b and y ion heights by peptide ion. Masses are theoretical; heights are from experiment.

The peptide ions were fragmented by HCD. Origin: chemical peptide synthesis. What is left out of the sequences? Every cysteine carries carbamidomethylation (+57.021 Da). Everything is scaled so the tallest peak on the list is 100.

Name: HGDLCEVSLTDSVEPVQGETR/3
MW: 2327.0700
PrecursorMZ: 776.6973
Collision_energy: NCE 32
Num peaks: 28
175.119 11 y1
195.088 2 b2
276.167 9 y2
310.115 4 b3
356.640 2 b6(2+)
393.709 11 y7(2+)
406.174 4 b7(2+)
423.199 4 b4
449.690 6 b8(2+)
462.231 13 y4
556.756 9 b10(2+)
583.229 7 b5
590.289 19 y5
657.785 6 b12(2+)
689.358 7 y6
712.272 20 b6
786.410 100 y7
811.340 31 b7
898.372 17 b8
915.453 52 y8
1011.456 17 b9
1014.521 13 y9
1101.553 9 y10
1112.504 4 b10
1216.580 9 y11
1227.531 6 b11
1314.563 6 b12
1317.628 7 y12

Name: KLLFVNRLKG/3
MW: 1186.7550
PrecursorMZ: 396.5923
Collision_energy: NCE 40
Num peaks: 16
204.134 22 y2
242.186 14 b2
317.218 5 y3
343.719 5 y6(2+)
355.270 11 b3
417.253 9 y7(2+)
473.319 12 y4
473.795 3 y8(2+)
502.339 9 b4
530.337 3 y9(2+)
587.362 77 y5
686.431 98 y6
715.450 5 b6
833.499 100 y7
871.551 3 b7
946.583 18 y8

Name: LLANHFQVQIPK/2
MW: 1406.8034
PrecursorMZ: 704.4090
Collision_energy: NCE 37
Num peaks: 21
147.113 23 y1
227.175 17 b2
244.166 100 y2
298.213 3 b3
357.250 5 y3
412.255 2 b4
412.724 4 b7(2+)
462.259 1 b8(2+)
485.308 1 y4
498.785 3 y8(2+)
549.314 13 b5
584.377 2 y5
591.325 1 y10(2+)
696.383 16 b6
712.435 2 y6
824.441 21 b7
859.504 4 y7
923.510 18 b8
996.562 1 y8
1051.568 15 b9
1164.652 2 b10

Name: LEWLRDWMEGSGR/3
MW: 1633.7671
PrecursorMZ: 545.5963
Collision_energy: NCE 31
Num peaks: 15
175.119 3 y1
243.134 13 b2
319.172 2 y3
376.194 14 y4
429.213 1 b3
505.237 17 y5
547.246 7 y9(2+)
603.788 17 y10(2+)
636.277 5 y6
696.828 100 y11(2+)
761.349 29 y12(2+)
813.425 3 b6
822.356 2 y7
937.383 1 y8
999.505 4 b7

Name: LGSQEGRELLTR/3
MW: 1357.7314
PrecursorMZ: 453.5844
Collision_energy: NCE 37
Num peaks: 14
171.113 10 b2
175.119 25 y1
276.167 7 y2
389.251 8 y3
422.754 21 y7(2+)
487.275 11 y8(2+)
502.335 9 y4
542.293 1 b10(2+)
551.304 8 y9(2+)
594.820 28 y10(2+)
623.331 100 y11(2+)
631.377 8 y5
857.411 3 b8
970.495 3 b9

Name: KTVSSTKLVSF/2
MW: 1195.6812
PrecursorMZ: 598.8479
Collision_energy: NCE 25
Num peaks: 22
166.086 20 y1
230.150 24 b2
253.118 100 y2
329.218 20 b3
352.187 12 y3
416.250 15 b4
423.258 14 b8(2+)
465.271 3 y4
472.792 92 b9(2+)
503.282 8 b5
516.308 66 b10(2+)
593.366 10 y5
604.330 15 b6
694.413 9 y6
732.425 17 b7
781.445 16 y7
845.509 31 b8
868.477 44 y8
944.578 76 b9
967.546 56 y9
1031.609 6 b10
1068.594 72 y10

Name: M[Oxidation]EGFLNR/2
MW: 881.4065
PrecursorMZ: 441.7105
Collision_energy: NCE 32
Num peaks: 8
175.119 21 y1
277.085 20 b2
289.162 39 y2
334.107 10 b3
402.246 33 y3
549.314 31 y4
606.336 100 y5
735.378 31 y6

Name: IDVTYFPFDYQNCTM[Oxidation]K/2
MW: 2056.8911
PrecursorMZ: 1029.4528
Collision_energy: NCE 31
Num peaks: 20
147.113 4 y1
229.118 15 b2
294.148 4 y2
328.187 11 b3
395.196 3 y3
429.234 11 b4
555.227 6 y4
592.298 6 b5
660.273 20 y10(2+)
669.269 11 y5
733.808 12 y11(2+)
739.366 4 b6
797.328 5 y6
960.391 14 y7
1075.418 10 y8
1222.487 8 y9
1319.539 100 y10
1466.608 35 y11
1629.671 6 y12
1730.719 2 y13

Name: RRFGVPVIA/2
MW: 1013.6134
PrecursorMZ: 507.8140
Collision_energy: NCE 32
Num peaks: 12
203.139 29 y2
259.153 1 b4(2+)
308.688 7 b5(2+)
313.210 3 b2
357.214 30 b6(2+)
399.260 14 y4
406.748 100 b7(2+)
460.278 1 b3
463.290 76 b8(2+)
517.299 1 b4
616.368 9 b5
812.489 16 b7

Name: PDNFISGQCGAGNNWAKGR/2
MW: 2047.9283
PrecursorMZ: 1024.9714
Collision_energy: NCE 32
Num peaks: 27
175.119 7 y1
213.087 17 b2
232.140 29 y2
327.130 66 b3
360.235 16 y3
431.272 17 y4
474.198 64 b4
587.282 13 b5
617.352 11 y5
674.314 5 b6
688.318 3 y13(2+)
731.395 7 y6
731.834 7 y14(2+)
788.376 5 y15(2+)
845.438 5 y7
861.910 2 y16(2+)
902.459 23 y8
918.932 7 y17(2+)
973.496 8 y9
976.445 3 y18(2+)
1030.518 27 y10
1190.548 36 y11
1318.607 11 y12
1375.628 46 y13
1462.660 100 y14
1575.745 24 y15
1722.813 5 y16

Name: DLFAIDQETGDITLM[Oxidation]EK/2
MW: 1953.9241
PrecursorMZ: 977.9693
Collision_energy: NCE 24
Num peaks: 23
229.118 20 b2
376.187 50 b3
423.191 23 y3
447.224 91 b4
536.275 15 y4
560.308 26 b5
637.323 35 y5
675.335 9 b6
750.407 7 y6
754.861 7 y13(2+)
790.380 7 y14(2+)
863.914 11 y15(2+)
865.434 6 y7
922.455 28 y8
932.436 11 b8
1023.503 31 y9
1033.484 6 b9
1152.545 27 y10
1280.604 23 y11
1318.616 6 b12
1395.631 100 y12
1508.715 37 y13
1579.752 14 y14

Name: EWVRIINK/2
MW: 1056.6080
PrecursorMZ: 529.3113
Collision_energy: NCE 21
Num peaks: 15
147.113 60 y1
261.156 100 y2
316.129 27 b2
374.240 18 y3
415.198 5 b3
456.259 10 b7(2+)
464.790 78 y7(2+)
487.324 8 y4
571.299 14 b4
643.425 27 y5
684.383 18 b5
742.493 42 y6
797.467 89 b6
911.510 69 b7
928.573 4 y7

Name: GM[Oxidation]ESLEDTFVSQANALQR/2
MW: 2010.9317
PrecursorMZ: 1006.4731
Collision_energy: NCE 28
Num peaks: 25
175.119 9 y1
205.064 13 b2
303.178 13 y2
334.107 11 b3
416.262 13 y3
421.139 8 b4
487.299 12 y4
534.223 7 b5
601.342 16 y5
663.265 7 b6
672.379 25 y6
778.292 5 b7
800.437 18 y7
879.340 6 b8
887.469 100 y8
986.538 49 y9
1026.408 6 b9
1125.477 7 b10
1133.606 38 y10
1234.654 29 y11
1349.681 41 y12
1478.723 36 y13
1591.807 12 y14
1678.839 7 y15
1807.882 3 y16